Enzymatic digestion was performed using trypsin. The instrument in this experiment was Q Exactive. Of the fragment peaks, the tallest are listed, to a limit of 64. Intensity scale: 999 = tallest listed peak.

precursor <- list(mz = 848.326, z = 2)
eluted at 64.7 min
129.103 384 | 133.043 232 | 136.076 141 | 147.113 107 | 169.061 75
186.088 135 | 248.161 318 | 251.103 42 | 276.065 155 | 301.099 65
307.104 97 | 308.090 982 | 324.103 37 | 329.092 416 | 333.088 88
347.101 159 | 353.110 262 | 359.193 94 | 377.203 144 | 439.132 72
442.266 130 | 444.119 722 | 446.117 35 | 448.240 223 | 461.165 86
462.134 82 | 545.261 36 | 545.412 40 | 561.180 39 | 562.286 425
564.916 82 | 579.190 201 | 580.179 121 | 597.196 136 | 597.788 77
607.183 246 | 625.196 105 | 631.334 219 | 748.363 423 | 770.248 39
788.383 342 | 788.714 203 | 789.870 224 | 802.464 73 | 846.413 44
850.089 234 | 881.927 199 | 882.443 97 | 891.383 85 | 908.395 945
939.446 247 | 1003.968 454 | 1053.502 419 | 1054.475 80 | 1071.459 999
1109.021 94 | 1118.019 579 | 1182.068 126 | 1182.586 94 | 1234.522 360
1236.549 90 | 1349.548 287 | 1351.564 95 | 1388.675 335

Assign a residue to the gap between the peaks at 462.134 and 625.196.
It works out to 163.062, which fits tyrosine (Y) (residue mass 163.063).

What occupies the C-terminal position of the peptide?
Lysine, written K.

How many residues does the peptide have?
13 amino acid residues.

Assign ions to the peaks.
147.113 [y1], 248.161 [y2], 377.203 [y3], 448.240 [y4], 562.286 [y5], 748.363 [y6], 908.395 [y7], 1071.459 [y8], 1234.522 [y9], 1349.548 [y10], 347.101 [b3], 462.134 [b4], 625.196 [b5], 129.103 [y1-H2O], 359.193 [y3-H2O], 545.261 [y5-NH3], 169.061 [b2-H2O], 329.092 [b3-H2O], 444.119 [b4-H2O], 607.183 [b5-H2O], 770.248 [b6-H2O], 597.196 [a5], 186.088 [NA internal], 276.065 [C[Carbamidomethyl]D internal], 324.103 [YC[Carbamidomethyl] internal], 333.088 [GC[Carbamidomethyl]D internal], 439.132 [C[Carbamidomethyl]DY internal], 133.043 [immonium C(cam)], 136.076 [immonium Y]

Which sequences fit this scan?
EGC[Carbamidomethyl]DYYC[Carbamidomethyl]WNAETK
Conf.: 0.99

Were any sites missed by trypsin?
Missed sites: 0.

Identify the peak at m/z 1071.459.
Ion: y8. m/z: 1071.459. Corresponds to the last 8 residues (YCWNAETK), charge 1+.

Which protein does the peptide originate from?
Ixonnexin (Q4PMS3, Ixodes scapularis), residues 37 to 49 (other genes whose proteins hold it: 10).

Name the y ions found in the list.
y1, y2, y3, y4, y5, y6, y7, y8, y9 and y10.